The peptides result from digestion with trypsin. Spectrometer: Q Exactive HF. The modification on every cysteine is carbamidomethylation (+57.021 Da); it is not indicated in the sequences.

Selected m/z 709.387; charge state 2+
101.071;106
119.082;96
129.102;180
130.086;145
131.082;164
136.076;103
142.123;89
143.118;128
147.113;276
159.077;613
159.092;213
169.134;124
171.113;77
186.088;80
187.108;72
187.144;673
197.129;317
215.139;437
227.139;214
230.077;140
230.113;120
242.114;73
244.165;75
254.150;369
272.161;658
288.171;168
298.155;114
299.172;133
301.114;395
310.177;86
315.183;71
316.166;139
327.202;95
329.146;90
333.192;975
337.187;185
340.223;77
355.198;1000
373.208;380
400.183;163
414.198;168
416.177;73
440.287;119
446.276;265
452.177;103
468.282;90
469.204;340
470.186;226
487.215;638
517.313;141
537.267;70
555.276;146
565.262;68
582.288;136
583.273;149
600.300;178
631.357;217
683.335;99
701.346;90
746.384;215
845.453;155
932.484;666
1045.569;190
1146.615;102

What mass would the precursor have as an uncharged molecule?
1416.759 Da, which is the difference m/z − 1.00728 multiplied by 2.

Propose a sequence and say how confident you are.
TGLTISVDNAIWK (confident, 99%)

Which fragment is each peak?
b4-H2O+ at 355.20 | y2+ at 333.19 | int LT-CO at 187.14 | y8+ at 932.48 | b3+ at 272.16 | b2+ at 159.08 | int LT at 215.14 | int DNA at 301.11 | b4+ at 373.21 | b3-H2O+ at 254.15 | int LT-H2O at 197.13 | y1+ at 147.11 | y3+ at 446.28 | y5+ at 631.36 | y6+ at 746.38 | immonium W at 159.09 | y9+ at 1045.57 | y1-H2O+ at 129.10 | int DNAI at 414.20 | a2+ at 131.08 | int VDNA at 400.18 | y7+ at 845.45 | y1-NH3+ at 130.09 | y4+ at 517.31 | int DN at 230.08 | y2-NH3+ at 316.17 | int NAI at 299.17 | int GL-CO at 143.12 | y10+ at 1146.62 | int VDN at 329.15 | b5-H2O+ at 468.28 | int NA at 186.09 | int GL at 171.11 | a3+ at 244.17 | int SVDN at 416.18 | int SV at 187.11 | y2-H2O+ at 315.18

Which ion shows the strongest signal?
For m/z 355.198, the assignment is b4-H2O+: the first 4 residues (TGLT), charge 1+ after loss of water.

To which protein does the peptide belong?
Elongation factor P (efp, P64038), residues 9 to 21.

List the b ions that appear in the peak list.
b2, b3 and b4.